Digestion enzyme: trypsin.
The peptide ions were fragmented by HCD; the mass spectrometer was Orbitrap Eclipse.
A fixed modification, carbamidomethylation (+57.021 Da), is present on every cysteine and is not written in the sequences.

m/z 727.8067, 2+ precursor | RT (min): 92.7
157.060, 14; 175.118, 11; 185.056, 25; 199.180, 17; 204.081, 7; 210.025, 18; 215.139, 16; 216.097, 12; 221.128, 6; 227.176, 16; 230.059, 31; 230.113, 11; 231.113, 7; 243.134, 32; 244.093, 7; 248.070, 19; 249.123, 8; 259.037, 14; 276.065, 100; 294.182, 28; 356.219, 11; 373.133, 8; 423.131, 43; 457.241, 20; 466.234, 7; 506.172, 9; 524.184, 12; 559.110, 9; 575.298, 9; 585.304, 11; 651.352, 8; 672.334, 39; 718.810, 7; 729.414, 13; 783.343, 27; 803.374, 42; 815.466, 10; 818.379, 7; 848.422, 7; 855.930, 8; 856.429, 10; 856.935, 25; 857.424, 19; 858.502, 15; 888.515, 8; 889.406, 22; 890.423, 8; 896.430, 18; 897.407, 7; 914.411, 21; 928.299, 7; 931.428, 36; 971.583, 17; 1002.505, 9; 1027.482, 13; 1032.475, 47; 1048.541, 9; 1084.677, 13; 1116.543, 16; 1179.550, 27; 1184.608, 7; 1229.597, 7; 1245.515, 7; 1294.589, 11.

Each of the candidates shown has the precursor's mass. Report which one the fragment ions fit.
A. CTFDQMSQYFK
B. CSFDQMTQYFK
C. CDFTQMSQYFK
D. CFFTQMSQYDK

C. Ion types: b and y; matched: 8 for A, 5 for B, 12 for C and 1 for D.

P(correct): 99%
Explained peaks:
ion	m/z
b2	276.065
y8	1032.475
b3	423.131
y6	803.374
y5	672.334
y7	931.428
y2	294.182
y9	1179.550
y7-NH3	914.411
y3	457.241
a2	248.070
int(SQ)	216.097
b4	524.184
y4	585.304
y10	1294.589
int(TQ)	230.113
b4-H2O	506.172
int(FT)	249.123
int(FT-H2O)	231.113
prec-H2O++	718.810
int(FT-CO)	221.128